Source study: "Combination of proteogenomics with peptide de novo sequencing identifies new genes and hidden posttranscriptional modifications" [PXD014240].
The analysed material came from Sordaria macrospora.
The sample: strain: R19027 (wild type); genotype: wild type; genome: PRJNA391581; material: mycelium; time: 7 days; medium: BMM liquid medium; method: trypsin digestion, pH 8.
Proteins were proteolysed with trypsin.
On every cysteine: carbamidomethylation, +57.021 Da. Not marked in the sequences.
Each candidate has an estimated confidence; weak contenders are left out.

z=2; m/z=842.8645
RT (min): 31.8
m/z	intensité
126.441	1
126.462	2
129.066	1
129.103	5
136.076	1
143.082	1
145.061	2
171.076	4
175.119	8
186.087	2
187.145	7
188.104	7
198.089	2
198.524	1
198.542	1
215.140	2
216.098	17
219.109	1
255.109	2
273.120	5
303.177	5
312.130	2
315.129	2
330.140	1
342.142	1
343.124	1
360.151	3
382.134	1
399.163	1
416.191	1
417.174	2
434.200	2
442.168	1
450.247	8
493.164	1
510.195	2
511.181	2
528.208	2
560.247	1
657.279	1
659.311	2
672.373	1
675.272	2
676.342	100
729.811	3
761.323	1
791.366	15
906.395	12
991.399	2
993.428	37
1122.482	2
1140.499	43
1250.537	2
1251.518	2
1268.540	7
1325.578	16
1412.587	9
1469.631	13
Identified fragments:
- y1 +R, 175.119
- y2 +Q, 303.177
- y3 +F, 450.247
- y5 +PE, 676.342
- y6 +D, 791.366
- y7 +D, 906.395
- y8 +S, 993.428
- y9 +F, 1140.499
- y11 +GQ, 1325.578
- y13 +GS, 1469.631
- b2 +NT, 216.098
- b3 +G, 273.120
- b4 +S, 360.151
- b5 +G, 417.174
- y5-NH3, 659.311
- y9-H2O, 1122.482
- y10-H2O, 1250.537
- y10-NH3, 1251.518
- b2-H2O, 198.089
- b3-H2O, 255.109
- b4-H2O, 342.142
- b4-NH3, 343.124
- b5-H2O, 399.163
- b6-NH3, 528.208
- b7-NH3, 675.272
- b8-H2O, 761.323
- a2, 188.104
- internal GS, 145.061
- internal GQ, 186.087
- internal GSGQ, 330.140
Interpretation: NTGSGQFSDDPEFQR (prob. 99%)
PTMs: none
Cleavages seen: 12 of 14
Organism: Sordaria macrospora
Precursor neutral mass: 1683.714 Da
Order taken from the database: N1-T2, P11-E12